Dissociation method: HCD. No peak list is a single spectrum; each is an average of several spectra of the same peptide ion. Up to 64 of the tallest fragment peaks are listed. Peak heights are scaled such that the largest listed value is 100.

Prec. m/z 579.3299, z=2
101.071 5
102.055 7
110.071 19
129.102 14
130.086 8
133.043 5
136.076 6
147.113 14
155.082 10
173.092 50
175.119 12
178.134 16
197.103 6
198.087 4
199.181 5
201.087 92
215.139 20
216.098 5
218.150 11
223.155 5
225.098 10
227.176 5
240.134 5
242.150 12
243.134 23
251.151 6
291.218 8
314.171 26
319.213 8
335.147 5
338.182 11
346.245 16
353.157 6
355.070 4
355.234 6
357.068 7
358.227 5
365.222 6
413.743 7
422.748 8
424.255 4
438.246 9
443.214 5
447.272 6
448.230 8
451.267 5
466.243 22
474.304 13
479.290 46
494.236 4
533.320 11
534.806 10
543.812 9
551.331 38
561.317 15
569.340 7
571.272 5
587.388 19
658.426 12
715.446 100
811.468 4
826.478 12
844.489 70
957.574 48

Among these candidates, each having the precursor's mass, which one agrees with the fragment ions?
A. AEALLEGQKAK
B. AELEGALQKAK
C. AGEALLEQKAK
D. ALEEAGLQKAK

Final answer: B, AELEGALQKAK.

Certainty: 99%
Identified fragments: y7 715.446, b2 201.087, y8 844.489, a2 173.092, y9 957.574, y9++ 479.290, b3 314.171, internal-EL 243.134, internal-EL-CO 215.139, y5 587.388, y3 346.245, y1 147.113, y1-H2O 129.102, y4 474.304, y8-H2O 826.478, internal-LQ 242.150, y6 658.426, y2 218.150, y10-H2O++ 534.806, y10++ 543.812, y8++ 422.748, y1-NH3 130.086, immonium E 102.055, y8-H2O++ 413.743, b6 571.272, immonium Q 101.071, b4 443.214, y7++ 358.227